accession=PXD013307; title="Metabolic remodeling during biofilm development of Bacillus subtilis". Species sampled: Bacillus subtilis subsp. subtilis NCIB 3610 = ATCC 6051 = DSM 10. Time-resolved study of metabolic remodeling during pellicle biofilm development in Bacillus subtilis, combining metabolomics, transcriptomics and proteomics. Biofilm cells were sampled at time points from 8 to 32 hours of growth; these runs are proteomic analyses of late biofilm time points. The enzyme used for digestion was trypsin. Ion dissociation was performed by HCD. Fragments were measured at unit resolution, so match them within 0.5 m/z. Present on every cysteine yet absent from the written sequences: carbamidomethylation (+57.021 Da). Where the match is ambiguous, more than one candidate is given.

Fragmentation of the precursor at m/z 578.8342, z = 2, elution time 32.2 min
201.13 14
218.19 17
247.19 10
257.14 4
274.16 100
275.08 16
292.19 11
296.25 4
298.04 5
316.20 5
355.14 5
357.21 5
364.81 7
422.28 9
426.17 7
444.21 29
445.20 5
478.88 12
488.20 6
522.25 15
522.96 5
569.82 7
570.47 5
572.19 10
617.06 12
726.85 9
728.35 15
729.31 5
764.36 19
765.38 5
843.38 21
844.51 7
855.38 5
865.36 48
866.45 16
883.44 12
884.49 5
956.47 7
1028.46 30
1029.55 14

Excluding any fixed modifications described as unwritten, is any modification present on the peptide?
No, none to report.

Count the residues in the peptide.
11 residues.

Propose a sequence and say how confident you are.
LSIDGVKPEAK
Reliability: 99%

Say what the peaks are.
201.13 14 b2
218.19 17 y2
247.19 10 unknown
257.14 4 unknown
274.16 100 unknown
275.08 16 unknown
292.19 11 unknown
296.25 4 b3-H2O
298.04 5 unknown
316.20 5 unknown
355.14 5 unknown
357.21 5 b7 2+
364.81 7 y7 2+
422.28 9 y8 2+
426.17 7 y4-H2O
444.21 29 y4
445.20 5 y4 isotope
478.88 12 y9 2+
488.20 6 unknown
522.25 15 y10 2+
522.96 5 unknown
569.82 7 parent-H2O 2+
570.47 5 unknown
572.19 10 y5
617.06 12 unknown
726.85 9 unknown
728.35 15 y7
729.31 5 y7 isotope
764.36 19 unknown
765.38 5 unknown
843.38 21 y8
844.51 7 y8 isotope
855.38 5 unknown
865.36 48 unknown
866.45 16 unknown
883.44 12 unknown
884.49 5 unknown
956.47 7 y9
1028.46 30 unknown
1029.55 14 unknown

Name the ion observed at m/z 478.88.
The m/z 478.88 peak is y9 2+, meaning the last 9 residues (IDGVKPEAK), charge 2+.

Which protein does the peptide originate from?
Phosphate-binding protein PstS (pstS, P46338), residues 226 to 236.

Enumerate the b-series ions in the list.
b2 and b7.